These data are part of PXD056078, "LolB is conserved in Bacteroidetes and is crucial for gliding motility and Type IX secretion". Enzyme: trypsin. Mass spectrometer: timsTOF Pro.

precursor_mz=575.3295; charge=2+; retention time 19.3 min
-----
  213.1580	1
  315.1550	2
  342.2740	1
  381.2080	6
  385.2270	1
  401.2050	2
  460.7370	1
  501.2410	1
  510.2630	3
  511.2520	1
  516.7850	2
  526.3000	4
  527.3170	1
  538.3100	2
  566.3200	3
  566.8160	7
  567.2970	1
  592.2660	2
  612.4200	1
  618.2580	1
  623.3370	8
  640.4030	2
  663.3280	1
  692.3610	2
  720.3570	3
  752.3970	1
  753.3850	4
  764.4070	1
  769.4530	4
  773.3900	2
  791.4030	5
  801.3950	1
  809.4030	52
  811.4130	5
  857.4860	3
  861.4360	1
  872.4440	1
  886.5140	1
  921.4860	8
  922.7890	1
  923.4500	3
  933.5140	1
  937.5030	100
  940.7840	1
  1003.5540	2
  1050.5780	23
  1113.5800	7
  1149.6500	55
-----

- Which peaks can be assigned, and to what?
  m/z 381.2080: y3 +YAK
m/z 510.2630: y4 +E
m/z 623.3370: y5 +L
m/z 752.3970: y6 +E
m/z 809.4030: y7 +G
m/z 937.5030: y8 +K
m/z 1050.5780: y9 +L
m/z 213.1580: b2 +VL
m/z 527.3170: b5 +KGE
m/z 640.4030: b6 +L
m/z 769.4530: b7 +E
m/z 385.2270: b7²⁺
m/z 1003.5540: b9 +YA
m/z 791.4030: y7-H2O
m/z 460.7370: y8-NH3²⁺
m/z 516.7850: y9-H2O²⁺
m/z 566.3200: p-H2O²⁺
m/z 566.8160: p-NH3²⁺
m/z 1149.6500: p

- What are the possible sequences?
  VLKGELEYAK, 0.99